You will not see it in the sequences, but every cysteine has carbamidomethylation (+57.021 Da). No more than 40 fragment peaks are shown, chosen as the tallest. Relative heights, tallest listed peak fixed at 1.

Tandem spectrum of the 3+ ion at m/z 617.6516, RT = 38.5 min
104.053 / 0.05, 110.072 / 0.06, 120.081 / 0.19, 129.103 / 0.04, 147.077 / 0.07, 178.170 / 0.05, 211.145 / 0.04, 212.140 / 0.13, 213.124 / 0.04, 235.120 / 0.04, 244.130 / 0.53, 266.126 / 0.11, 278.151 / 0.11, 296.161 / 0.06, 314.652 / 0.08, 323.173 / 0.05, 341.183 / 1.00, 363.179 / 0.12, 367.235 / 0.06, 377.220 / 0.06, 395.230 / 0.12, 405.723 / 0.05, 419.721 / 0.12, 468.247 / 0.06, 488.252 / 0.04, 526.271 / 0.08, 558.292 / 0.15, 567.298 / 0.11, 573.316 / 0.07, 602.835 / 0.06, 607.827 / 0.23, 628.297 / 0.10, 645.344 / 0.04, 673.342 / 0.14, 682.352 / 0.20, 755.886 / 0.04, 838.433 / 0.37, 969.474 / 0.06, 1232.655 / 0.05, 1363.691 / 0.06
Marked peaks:
* 147.077 = y1
* 244.130 = y2
* 341.183 = y3
* 488.252 = y4
* 266.126 = b2
* 363.179 = b3
* 628.297 = b5
* 314.652 = b5^2
* 838.433 = b7
* 419.721 = b7^2
* 468.247 = b8^2
* 567.298 = b10^2
* 1232.655 = b11
* 1363.691 = b12
* 682.352 = b12^2
* 755.886 = b13^2
* 323.173 = y3-H2O
* 558.292 = b10-H2O^2
* 607.827 = b11-H2O^2
* 673.342 = b12-H2O^2
* 211.145 = internal-PL
* 235.120 = internal-PH
* 278.151 = internal-PPT-H2O
* 296.161 = internal-PPT
* 395.230 = internal-PPTV
* 526.271 = internal-PPTVM
* 573.316 = internal-PHQPL
* 104.053 = M immonium
* 110.072 = H immonium
* 120.081 = F immonium
Possible peptides:
1. HQPHQPLPPTVMFPPQ (0.99)
Elemental formula: C86H127N23O21S
Theoretical neutral mass: 1849.9298 Da
Precursor error: +1.7 ppm
Intensity explained: 88%
Backbone bonds with an ion: 11 of 15
Protein's organism: Bos taurus

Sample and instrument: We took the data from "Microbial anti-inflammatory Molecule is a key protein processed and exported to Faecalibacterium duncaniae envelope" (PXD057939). The sample was taken from Faecalibacterium duncaniae. Supernatant peptides: Oasis HLB solid-phase extraction, 10 kDa filtrate. Envelope/cytoplasm fractions: short SDS-PAGE, in-gel trypsin digestion. Nano C18 RP LC, Orbitrap Fusion Lumos, positive mode, data-dependent HCD. The sample: strain: A2-165; medium: BHIS-GAC (brain heart infusion, yeast extract, glucose, acetate, cysteine); material: culture supernatant; extract: Oasis HLB solid-phase extraction, 10 kDa filtrate (peptides); time: 25 h (late stationary phase). Digestion: none; peptides measured without protease treatment. How were the spectra acquired? On Orbitrap Fusion Lumos, using HCD.